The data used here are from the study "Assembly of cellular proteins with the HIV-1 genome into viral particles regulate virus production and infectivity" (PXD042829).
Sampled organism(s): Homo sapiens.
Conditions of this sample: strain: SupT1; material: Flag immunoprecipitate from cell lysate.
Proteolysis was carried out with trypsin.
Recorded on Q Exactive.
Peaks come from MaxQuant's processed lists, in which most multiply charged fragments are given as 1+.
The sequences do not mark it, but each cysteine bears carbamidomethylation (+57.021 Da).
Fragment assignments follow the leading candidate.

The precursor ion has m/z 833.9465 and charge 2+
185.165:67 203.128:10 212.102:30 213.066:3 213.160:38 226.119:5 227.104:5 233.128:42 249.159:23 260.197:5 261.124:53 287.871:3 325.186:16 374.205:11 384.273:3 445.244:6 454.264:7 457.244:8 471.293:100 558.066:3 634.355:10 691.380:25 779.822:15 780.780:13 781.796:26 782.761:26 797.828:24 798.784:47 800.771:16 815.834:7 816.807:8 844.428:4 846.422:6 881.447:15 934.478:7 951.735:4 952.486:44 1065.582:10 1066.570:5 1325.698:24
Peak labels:
260.197	y2 +LK
471.293	y4 +PN
634.355	y5 +Y
691.380	y6 +G
881.447	y7 +W[Trp->Kynurenin]
952.486	y8 +A
1065.582	y9 +I
1325.698	y11 +PY
213.160	b2 +IV
454.264	y4-NH3
185.165	a2
212.102	int PN
227.104	int EP
233.128	int PY-CO
261.124	int PY
325.186	int PNL
374.205	int PYI
445.244	int PYIA
Candidates, best first:
  IVEPYIAW[Trp->Kynurenin]GYPNLK - 90%
Elemental formula: C81H119N17O21; Theoretical neutral mass: 1665.8766 Da; Precursor error: +1.1 ppm; Protein's organism: Homo sapiens; Stretches of unproven order: I1-V2, P4-Y5, P11-N12, L13-K14